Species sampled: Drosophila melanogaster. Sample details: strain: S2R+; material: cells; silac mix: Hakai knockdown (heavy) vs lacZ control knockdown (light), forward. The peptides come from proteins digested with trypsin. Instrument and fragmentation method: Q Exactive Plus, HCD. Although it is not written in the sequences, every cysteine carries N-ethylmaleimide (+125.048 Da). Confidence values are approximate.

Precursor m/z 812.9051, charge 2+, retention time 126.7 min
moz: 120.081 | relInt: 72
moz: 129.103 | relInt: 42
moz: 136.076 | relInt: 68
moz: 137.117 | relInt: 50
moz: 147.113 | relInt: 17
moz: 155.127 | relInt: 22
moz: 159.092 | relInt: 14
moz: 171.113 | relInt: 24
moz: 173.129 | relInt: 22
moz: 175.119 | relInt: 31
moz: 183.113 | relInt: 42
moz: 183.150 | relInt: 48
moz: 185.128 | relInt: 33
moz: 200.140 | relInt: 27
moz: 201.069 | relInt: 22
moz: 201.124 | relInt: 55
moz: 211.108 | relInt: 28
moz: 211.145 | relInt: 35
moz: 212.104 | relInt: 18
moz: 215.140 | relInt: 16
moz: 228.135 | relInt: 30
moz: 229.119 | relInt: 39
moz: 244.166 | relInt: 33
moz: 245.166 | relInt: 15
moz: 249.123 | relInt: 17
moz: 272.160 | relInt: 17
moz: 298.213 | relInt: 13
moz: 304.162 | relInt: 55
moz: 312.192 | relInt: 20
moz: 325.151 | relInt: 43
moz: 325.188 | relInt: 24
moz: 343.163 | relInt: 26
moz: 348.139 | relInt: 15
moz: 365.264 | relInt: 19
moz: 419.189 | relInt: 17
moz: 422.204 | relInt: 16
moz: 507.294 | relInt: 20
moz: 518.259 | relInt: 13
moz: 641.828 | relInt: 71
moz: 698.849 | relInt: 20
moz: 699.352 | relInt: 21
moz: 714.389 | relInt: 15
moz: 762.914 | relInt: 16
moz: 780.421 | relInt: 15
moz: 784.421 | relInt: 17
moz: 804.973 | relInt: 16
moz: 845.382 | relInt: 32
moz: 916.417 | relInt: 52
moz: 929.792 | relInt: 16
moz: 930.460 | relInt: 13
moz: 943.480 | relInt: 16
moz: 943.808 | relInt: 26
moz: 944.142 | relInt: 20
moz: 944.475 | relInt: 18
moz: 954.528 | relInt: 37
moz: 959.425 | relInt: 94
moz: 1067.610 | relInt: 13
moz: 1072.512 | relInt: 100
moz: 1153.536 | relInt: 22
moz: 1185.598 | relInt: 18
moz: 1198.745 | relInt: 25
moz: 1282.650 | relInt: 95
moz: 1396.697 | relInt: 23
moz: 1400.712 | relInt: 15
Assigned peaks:
y1 +R 175.119
y2 +E 304.162
y3 +D 419.189
y4 +V 518.259
y6 +CV 845.382
y7 +N 959.425
y8 +L 1072.512
y9 +I 1185.598
y10 +P 1282.650
y10²⁺ 641.828
y11 +N 1396.697
y11²⁺ 698.849
b2 +EV 229.119
b3 +N 343.163
b7 780.421
b2-H2O 211.108
b3-H2O 325.151
b4-H2O 422.204
a2 201.124
int(PI-CO) 183.150
int(LN-CO) 200.140
int(PI) 211.145
int(NP) 212.104
int(LN) 228.135
int(NPI) 325.188
y11²⁺ isotope 699.352
Candidate peptides: {"EVNPILNCVVDER": 0.99}
Formula: C69H113N19O24S | Calculated mass: 1623.7927 Da | Precursor error: +1.8 ppm | Matched intensity: 51% | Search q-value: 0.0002 | Protein's organism: Drosophila melanogaster | Order not shown by the fragments: E1-V2, C8-V9